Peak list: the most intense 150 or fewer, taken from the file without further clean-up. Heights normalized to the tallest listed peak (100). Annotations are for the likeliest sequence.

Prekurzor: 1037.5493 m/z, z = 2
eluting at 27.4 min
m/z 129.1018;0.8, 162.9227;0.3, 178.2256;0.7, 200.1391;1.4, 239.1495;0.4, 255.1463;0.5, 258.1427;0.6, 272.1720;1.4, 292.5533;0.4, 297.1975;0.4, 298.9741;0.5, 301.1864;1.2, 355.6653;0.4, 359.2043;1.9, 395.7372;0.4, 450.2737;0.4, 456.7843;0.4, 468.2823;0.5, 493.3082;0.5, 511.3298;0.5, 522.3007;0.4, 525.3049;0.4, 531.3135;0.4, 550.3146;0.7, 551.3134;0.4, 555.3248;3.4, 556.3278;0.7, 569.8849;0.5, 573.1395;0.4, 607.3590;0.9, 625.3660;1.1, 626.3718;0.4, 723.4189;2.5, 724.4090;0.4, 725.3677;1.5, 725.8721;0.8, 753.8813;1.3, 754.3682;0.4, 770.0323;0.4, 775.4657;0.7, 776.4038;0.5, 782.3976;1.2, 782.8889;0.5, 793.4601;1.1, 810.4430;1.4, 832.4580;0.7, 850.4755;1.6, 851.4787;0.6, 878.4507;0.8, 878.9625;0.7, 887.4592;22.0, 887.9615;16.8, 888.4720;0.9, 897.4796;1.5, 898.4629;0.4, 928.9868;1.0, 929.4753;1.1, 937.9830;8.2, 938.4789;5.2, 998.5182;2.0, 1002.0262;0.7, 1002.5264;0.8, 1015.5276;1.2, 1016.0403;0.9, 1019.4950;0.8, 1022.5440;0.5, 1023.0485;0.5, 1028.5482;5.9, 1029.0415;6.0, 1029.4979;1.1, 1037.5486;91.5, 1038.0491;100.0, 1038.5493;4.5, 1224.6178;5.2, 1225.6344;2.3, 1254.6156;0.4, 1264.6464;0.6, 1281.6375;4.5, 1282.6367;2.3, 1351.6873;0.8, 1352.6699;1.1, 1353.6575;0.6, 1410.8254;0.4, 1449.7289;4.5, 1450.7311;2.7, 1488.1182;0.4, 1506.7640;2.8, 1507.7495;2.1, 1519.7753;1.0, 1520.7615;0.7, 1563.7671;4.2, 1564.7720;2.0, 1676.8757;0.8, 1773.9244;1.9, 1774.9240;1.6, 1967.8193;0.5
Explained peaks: 200.1391 b2; 255.1463 y2-NH3; 272.1720 y2; 301.1864 b3; 359.2043 y3; 493.3082 b5-H2O; 511.3298 b5; 555.3248 y5; 556.3278 y5 13C; 607.3590 b7-H2O; 625.3660 b7; 626.3718 b7 13C; 723.4189 y7; 725.3677 y15(2+); 725.8721 y15(2+) 13C; 753.8813 y16(2+); 782.3976 y17(2+); 793.4601 b9; 810.4430 y8; 832.4580 b10-H2O; 850.4755 b10; 851.4787 b10 13C; 878.4507 y19-H2O(2+); 887.4592 y19(2+); 887.9615 y19(2+) 13C; 897.4796 y9; 928.9868 y20-H2O(2+); 929.4753 y20-NH3(2+); 937.9830 y20(2+); 938.4789 y20(2+) 13C; 998.5182 y10; 1002.0262 y21(2+); 1002.5264 y21(2+) 13C; 1028.5482 prec-H2O(2+); 1029.0415 prec-H2O(2+) 13C; 1037.5486 prec(2+); 1038.0491 prec(2+) 13C; 1038.5493 prec(2+) 13C2; 1224.6178 y12; 1264.6464 b14; 1281.6375 y13; 1282.6367 y13 13C; 1351.6873 b15; 1352.6699 y14; 1449.7289 y15; 1450.7311 y15 13C; 1506.7640 y16; 1519.7753 b17; 1563.7671 y17; 1564.7720 y17 13C; 1676.8757 y18; 1773.9244 y19; 1774.9240 y19 13C
Peptide call: AKTPLGGPAGPETSSPAPVSPR
Confidence: 99%
Lower-ranked matches: none
Elemental formula: C90H148N26O30
Calculated mass: 2073.0855 Da
Precursor mass error: -0.7 ppm
Matched intensity: 92%
Bonds covered: 17 of 21
Residues the ladder does not order: P11-E12, P16-A17, P18-V19, P21-R22

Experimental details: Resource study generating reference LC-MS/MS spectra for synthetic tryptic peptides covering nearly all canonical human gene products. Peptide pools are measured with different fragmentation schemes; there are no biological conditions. Experimental condition: run type: standard. MS2 fragmentation method: HCD. The peptides are synthetic standards.